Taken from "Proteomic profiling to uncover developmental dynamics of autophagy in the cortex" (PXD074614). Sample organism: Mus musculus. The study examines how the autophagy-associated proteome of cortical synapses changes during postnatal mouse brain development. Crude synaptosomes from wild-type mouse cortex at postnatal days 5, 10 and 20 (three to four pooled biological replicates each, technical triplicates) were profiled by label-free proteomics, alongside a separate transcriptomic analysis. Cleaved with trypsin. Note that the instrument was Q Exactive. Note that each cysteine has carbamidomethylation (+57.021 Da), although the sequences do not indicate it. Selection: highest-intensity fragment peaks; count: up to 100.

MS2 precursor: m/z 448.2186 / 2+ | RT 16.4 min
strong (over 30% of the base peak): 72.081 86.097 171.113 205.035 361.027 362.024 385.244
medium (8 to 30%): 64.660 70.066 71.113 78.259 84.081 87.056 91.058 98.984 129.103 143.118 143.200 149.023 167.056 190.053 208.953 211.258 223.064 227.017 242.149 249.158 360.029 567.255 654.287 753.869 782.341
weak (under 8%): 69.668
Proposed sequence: LGASSASM[Oxidation]R
Confidence in the match: near certain
PTMs: oxidation on M8; Molecular formula: C34H62N12O14S; Monoisotopic mass: 894.4229 Da; Bonds covered: 4 of 8; Protein match: IgLON family member 5 (Iglon5, Q8HW98); Residues: 297-305; Order not fixed by the main ion series: S5-R9
Peak annotations: imm(L/I) 86.097 | b(2) 171.113 | y(8) 782.341 | y(5) 567.255 | y(6) 654.287 | a(2) 143.118 | b(3) 242.149